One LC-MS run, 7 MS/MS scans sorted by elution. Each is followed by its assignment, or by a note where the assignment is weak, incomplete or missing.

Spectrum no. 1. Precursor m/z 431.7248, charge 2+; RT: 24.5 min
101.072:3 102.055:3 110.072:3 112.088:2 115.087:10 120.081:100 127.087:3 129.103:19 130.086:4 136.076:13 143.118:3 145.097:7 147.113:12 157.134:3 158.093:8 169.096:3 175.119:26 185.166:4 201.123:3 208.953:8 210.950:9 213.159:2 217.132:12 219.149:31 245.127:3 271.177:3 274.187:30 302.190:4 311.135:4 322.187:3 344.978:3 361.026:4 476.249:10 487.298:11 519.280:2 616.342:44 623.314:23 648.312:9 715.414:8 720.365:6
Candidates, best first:
#1 AAPFSDVR: strong
Species: Phaeodactylum tricornutum
Fragment ions:
101.072 3 n/a
102.055 3 n/a
110.072 3 n/a
112.088 2 imm(R-17)
115.087 10 a2
120.081 100 imm(F)
127.087 3 n/a
129.103 19 n/a
130.086 4 n/a
136.076 13 n/a
143.118 3 n/a
145.097 7 n/a
147.113 12 n/a
157.134 3 n/a
158.093 8 y1-17
169.096 3 AP internal
175.119 26 y1
185.166 4 n/a
201.123 3 n/a
208.953 8 n/a
210.950 9 n/a
213.159 2 n/a
217.132 12 PF-28 internal
219.149 31 n/a
245.127 3 PF internal
271.177 3 n/a
274.187 30 y2
302.190 4 n/a
311.135 4 n/a
322.187 3 n/a
344.978 3 n/a
361.026 4 n/a
476.249 10 y4
487.298 11 n/a
519.280 2 n/a
616.342 44 n/a
623.314 23 y5
648.312 9 n/a
715.414 8 n/a
720.365 6 y6

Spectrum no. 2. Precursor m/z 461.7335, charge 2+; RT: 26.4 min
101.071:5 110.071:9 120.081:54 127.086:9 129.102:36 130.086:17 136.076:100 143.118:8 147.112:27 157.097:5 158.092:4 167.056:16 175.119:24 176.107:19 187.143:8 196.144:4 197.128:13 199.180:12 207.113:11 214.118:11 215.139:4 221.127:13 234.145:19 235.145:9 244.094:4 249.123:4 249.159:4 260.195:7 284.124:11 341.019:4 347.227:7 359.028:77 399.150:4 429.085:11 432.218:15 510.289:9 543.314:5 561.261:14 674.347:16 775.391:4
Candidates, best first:
#1 FTIEAGER: strong
Species: Phaeodactylum tricornutum
Fragment ions:
101.071 5 n/a
110.071 9 n/a
120.081 54 imm(F)
127.086 9 n/a
129.102 36 n/a
130.086 17 n/a
136.076 100 n/a
143.118 8 n/a
147.112 27 n/a
157.097 5 n/a
158.092 4 y1-17
167.056 16 n/a
175.119 24 y1
176.107 19 n/a
187.143 8 n/a
196.144 4 n/a
197.128 13 n/a
199.180 12 n/a
207.113 11 n/a
214.118 11 n/a
215.139 4 n/a
221.127 13 a2
234.145 19 n/a
235.145 9 n/a
244.094 4 n/a
249.123 4 b2
249.159 4 n/a
260.195 7 n/a
284.124 11 n/a
341.019 4 n/a
347.227 7 n/a
359.028 77 n/a
399.150 4 n/a
429.085 11 n/a
432.218 15 y4
510.289 9 n/a
543.314 5 n/a
561.261 14 y5
674.347 16 y6
775.391 4 y7

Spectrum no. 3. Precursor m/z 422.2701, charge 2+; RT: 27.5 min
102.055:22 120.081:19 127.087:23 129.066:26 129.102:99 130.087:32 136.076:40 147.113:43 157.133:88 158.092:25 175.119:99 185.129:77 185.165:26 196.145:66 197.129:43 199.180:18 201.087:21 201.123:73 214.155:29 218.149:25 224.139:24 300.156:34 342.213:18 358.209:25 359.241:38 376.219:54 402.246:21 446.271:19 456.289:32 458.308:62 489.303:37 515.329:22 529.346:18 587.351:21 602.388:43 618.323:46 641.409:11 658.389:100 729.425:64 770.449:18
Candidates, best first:
#1 QILLGTAK: strong
Species: Phaeodactylum tricornutum
Fragment ions:
102.055 22 n/a
120.081 19 n/a
127.087 23 n/a
129.066 26 n/a
129.102 99 y1-18
130.087 32 y1-17
136.076 40 n/a
147.113 43 y1
157.133 88 n/a
158.092 25 n/a
175.119 99 n/a
185.129 77 n/a
185.165 26 n/a
196.145 66 n/a
197.129 43 n/a
199.180 18 n/a
201.087 21 n/a
201.123 73 y2-17
214.155 29 a2
218.149 25 y2
224.139 24 b2-18
300.156 34 n/a
342.213 18 n/a
358.209 25 y4-18
359.241 38 n/a
376.219 54 y4
402.246 21 n/a
446.271 19 n/a
456.289 32 n/a
458.308 62 n/a
489.303 37 y5
515.329 22 n/a
529.346 18 n/a
587.351 21 n/a
602.388 43 y6
618.323 46 n/a
641.409 11 n/a
658.389 100 n/a
729.425 64 n/a
770.449 18 n/a

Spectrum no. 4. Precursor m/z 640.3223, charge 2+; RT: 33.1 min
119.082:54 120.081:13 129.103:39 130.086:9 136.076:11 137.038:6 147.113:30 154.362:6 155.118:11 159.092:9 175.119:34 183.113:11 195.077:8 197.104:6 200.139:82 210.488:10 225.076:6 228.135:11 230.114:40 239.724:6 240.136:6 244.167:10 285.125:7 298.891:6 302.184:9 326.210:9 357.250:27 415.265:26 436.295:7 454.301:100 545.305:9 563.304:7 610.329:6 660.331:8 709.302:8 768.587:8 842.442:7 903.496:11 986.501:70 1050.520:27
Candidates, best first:
#1 TQM(ox)TSNFPPIK: strong
Species: Phaeodactylum tricornutum
Fragment ions:
119.082 54 n/a
120.081 13 imm(F)
129.103 39 y1-18
130.086 9 y1-17
136.076 11 n/a
137.038 6 n/a
147.113 30 y1
154.362 6 n/a
155.118 11 n/a
159.092 9 n/a
175.119 34 n/a
183.113 11 n/a
195.077 8 n/a
197.104 6 n/a
200.139 82 n/a
210.488 10 n/a
225.076 6 n/a
228.135 11 n/a
230.114 40 b2
239.724 6 n/a
240.136 6 n/a
244.167 10 n/a
285.125 7 n/a
298.891 6 n/a
302.184 9 n/a
326.210 9 n/a
357.250 27 y3
415.265 26 n/a
436.295 7 y4-18
454.301 100 y4
545.305 9 n/a
563.304 7 n/a
610.329 6 n/a
660.331 8 n/a
709.302 8 n/a
768.587 8 n/a
842.442 7 n/a
903.496 11 y8
986.501 70 n/a
1050.520 27 y9

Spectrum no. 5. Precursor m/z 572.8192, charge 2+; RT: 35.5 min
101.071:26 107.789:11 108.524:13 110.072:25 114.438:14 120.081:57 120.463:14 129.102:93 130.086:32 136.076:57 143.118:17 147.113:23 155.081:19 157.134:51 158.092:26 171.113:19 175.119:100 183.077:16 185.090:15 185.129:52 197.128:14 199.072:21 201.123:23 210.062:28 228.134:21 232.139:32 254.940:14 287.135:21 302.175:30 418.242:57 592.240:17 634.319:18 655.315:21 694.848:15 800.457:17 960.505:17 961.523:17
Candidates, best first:
#1 AIGGLVTDGSVR: weak
Fragment ions:
101.071 26 n/a
107.789 11 n/a
108.524 13 n/a
110.072 25 n/a
114.438 14 n/a
120.081 57 n/a
120.463 14 n/a
129.102 93 n/a
130.086 32 n/a
136.076 57 n/a
143.118 17 n/a
147.113 23 n/a
155.081 19 n/a
157.134 51 a2
158.092 26 y1-17
171.113 19 n/a
175.119 100 y1
183.077 16 n/a
185.090 15 n/a
185.129 52 b2
197.128 14 n/a
199.072 21 n/a
201.123 23 n/a
210.062 28 n/a
228.134 21 IGG internal
232.139 32 n/a
254.940 14 n/a
287.135 21 n/a
302.175 30 n/a
418.242 57 y4
592.240 17 n/a
634.319 18 y6
655.315 21 n/a
694.848 15 n/a
800.457 17 n/a
960.505 17 y10
961.523 17 n/a

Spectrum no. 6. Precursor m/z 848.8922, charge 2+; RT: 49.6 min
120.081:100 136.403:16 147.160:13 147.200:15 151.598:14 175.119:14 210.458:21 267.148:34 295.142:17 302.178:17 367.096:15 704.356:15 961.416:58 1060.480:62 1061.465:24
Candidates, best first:
#1 FFENVVNEC(cam)TANPR: strong
Species: Phaeodactylum tricornutum
Fragment ions:
120.081 100 imm(F)
136.403 16 n/a
147.160 13 n/a
147.200 15 n/a
151.598 14 n/a
175.119 14 y1
210.458 21 n/a
267.148 34 a2
295.142 17 b2
302.178 17 n/a
367.096 15 n/a
704.356 15 n/a
961.416 58 y8
1060.480 62 y9
1061.465 24 n/a

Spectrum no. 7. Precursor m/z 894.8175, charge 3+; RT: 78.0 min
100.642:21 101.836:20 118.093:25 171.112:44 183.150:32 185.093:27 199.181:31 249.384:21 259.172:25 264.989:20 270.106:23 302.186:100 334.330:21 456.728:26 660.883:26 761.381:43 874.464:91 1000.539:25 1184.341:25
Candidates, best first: no reliable match

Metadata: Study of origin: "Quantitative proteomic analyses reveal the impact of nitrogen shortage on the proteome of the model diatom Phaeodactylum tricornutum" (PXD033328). The sample is from Phaeodactylum tricornutum. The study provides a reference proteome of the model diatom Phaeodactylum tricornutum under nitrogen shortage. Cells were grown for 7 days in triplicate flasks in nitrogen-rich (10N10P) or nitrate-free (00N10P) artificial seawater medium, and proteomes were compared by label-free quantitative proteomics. Experimental condition: strain: Pt1 CCMP2561; material: cells; time: 7 days. Enzyme used for proteolysis: trypsin. For these measurements the instrument was Q Exactive HF and fragmentation was done by HCD.